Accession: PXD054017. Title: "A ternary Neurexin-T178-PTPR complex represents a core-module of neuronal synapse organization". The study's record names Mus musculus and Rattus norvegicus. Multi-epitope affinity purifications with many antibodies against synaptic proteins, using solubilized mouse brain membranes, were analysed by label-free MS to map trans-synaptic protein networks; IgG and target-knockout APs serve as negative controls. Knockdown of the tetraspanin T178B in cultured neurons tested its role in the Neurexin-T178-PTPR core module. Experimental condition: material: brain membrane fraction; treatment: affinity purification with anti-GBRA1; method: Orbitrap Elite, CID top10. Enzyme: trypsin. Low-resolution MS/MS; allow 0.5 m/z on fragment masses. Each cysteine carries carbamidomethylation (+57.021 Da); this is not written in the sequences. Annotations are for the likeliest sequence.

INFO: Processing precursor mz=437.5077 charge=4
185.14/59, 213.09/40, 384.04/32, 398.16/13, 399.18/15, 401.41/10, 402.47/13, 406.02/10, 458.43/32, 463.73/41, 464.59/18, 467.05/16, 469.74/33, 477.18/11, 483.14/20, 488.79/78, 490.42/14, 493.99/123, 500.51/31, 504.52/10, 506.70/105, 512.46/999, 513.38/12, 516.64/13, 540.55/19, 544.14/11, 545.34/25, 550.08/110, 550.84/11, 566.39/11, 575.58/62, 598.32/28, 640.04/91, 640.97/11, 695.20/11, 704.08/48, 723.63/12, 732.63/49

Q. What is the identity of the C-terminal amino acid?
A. Residue: lysine (K).

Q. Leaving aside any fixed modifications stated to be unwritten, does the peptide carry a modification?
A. The answer is no.

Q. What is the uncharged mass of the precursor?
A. First m/z − 1.00728, then × 4: 1746.002 Da.

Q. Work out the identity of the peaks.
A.
- 458.43: y(8)++
- 493.99: y(9)++ +A
- 575.58: y(10)++ +Y
- 384.04: y(10)+++
- 640.04: y(11)++ +E
- 704.08: y(12)++ +Q
- 469.74: y(12)+++
- 732.63: y(13)++ +G
- 488.79: y(13)+++
- 512.46: y(14)+++ +A
- 550.08: y(15)+++ +L
- 213.09: b(2) +VL
- 598.32: b(6)
- 185.14: a(2)
- 506.70: y(14)-H2O+++ or y(14)-NH3+++

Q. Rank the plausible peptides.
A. VLAGQEYAAKIINTKK [confident, 99%]